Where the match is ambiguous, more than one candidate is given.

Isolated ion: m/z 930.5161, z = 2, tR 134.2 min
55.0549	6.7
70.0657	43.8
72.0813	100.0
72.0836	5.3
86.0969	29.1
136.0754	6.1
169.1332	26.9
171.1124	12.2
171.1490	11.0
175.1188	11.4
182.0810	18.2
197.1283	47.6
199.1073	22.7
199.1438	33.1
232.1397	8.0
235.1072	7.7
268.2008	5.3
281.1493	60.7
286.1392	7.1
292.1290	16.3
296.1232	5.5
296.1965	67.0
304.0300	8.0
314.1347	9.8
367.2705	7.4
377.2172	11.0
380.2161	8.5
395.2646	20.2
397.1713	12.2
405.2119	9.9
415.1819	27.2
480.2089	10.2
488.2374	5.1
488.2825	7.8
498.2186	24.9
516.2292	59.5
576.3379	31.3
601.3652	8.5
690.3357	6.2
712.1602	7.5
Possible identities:
1) TPSETPFTTLAIIELAR | good, 90%
Modifications: none
Elemental formula: C84H138N20O27
Intensity explained: 35%
Cleavages seen: 7 of 16
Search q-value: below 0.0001
Species: Cryptococcus neoformans
Order not fixed by the main ion series: T1-P2, P6-I12, E14-A16
Matched peaks: 70.0657 [Imm-P] | 86.0969 [Imm-L/I] | 171.1124 [a2] | 175.1188 [y1] | 199.1073 [b2] | 286.1392 [b3] | 296.1232 [int(PSE-H2O)] | 314.1347 [int(PSE)] | 397.1713 [b4-H2O] | 415.1819 [b4] | 488.2374 [a5] | 488.2825 [y4] | 498.2186 [b5-H2O] | 516.2292 [b5] | 601.3652 [y5]

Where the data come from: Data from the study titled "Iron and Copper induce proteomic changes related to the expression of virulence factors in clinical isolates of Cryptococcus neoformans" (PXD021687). Species sampled: Cryptococcus neoformans VNI. The enzyme used for digestion was trypsin. Data were collected on Q Exactive HF.